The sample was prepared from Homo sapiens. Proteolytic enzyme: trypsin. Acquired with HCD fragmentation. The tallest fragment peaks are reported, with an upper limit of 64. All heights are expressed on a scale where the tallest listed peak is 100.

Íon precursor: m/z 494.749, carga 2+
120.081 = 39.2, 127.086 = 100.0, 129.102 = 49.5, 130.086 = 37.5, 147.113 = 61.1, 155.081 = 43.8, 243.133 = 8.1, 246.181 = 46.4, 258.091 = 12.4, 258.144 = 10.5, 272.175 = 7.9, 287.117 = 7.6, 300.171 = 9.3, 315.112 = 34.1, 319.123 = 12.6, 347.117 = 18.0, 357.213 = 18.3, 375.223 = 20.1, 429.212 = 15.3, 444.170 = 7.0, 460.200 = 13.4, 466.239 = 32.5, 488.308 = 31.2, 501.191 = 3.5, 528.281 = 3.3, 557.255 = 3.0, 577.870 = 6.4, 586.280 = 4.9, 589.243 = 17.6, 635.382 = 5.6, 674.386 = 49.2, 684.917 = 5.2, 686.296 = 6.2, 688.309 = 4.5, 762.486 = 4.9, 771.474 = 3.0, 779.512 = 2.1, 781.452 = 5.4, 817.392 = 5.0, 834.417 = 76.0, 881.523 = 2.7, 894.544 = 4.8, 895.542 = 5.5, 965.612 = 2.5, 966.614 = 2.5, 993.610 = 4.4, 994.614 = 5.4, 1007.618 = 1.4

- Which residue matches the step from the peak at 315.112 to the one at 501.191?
  It works out to 186.079, which fits tryptophan (W) (residue mass 186.079).

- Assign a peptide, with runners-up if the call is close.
  GPC(+57.02)WLEVK
Assignment confidence: very high, 99%
Next best: none close

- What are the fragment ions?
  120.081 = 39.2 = ?, 127.086 = 100.0 = a2+, 129.102 = 49.5 = y1-H2O+, 130.086 = 37.5 = y1-NH3+, 147.113 = 61.1 = y1+, 155.081 = 43.8 = b2+, 243.133 = 8.1 = int. LE, 246.181 = 46.4 = y2+, 258.091 = 12.4 = int. PC(+57.02), 258.144 = 10.5 = ?, 272.175 = 7.9 = int. WL-CO, 287.117 = 7.6 = a3+, 300.171 = 9.3 = int. WL, 315.112 = 34.1 = b3+, 319.123 = 12.6 = int. C(+57.02)W-CO, 347.117 = 18.0 = int. C(+57.02)W, 357.213 = 18.3 = y3-H2O+, 375.223 = 20.1 = y3+, 429.212 = 15.3 = int. WLE, 444.170 = 7.0 = int. PC(+57.02)W, 460.200 = 13.4 = int. C(+57.02)WL, 466.239 = 32.5 = y7++, 488.308 = 31.2 = y4+, 501.191 = 3.5 = b4+, 528.281 = 3.3 = int. WLEV, 557.255 = 3.0 = int. PC(+57.02)WL, 577.870 = 6.4 = ?, 586.280 = 4.9 = ?, 589.243 = 17.6 = int. C(+57.02)WLE, 635.382 = 5.6 = ?, 674.386 = 49.2 = y5+, 684.917 = 5.2 = ?, 686.296 = 6.2 = int. PC(+57.02)WLE, 688.309 = 4.5 = ?, 762.486 = 4.9 = ?, 771.474 = 3.0 = ?, 779.512 = 2.1 = ?, 781.452 = 5.4 = ?, 817.392 = 5.0 = y6-NH3+, 834.417 = 76.0 = y6+, 881.523 = 2.7 = ?, 894.544 = 4.8 = ?, 895.542 = 5.5 = ?, 965.612 = 2.5 = ?, 966.614 = 2.5 = ?, 993.610 = 4.4 = ?, 994.614 = 5.4 = ?, 1007.618 = 1.4 = ?

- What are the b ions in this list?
  b2, b3 and b4.

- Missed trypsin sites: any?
  Missed sites: 0.

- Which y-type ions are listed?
  y1, y2, y3, y4, y5, y6 and y7.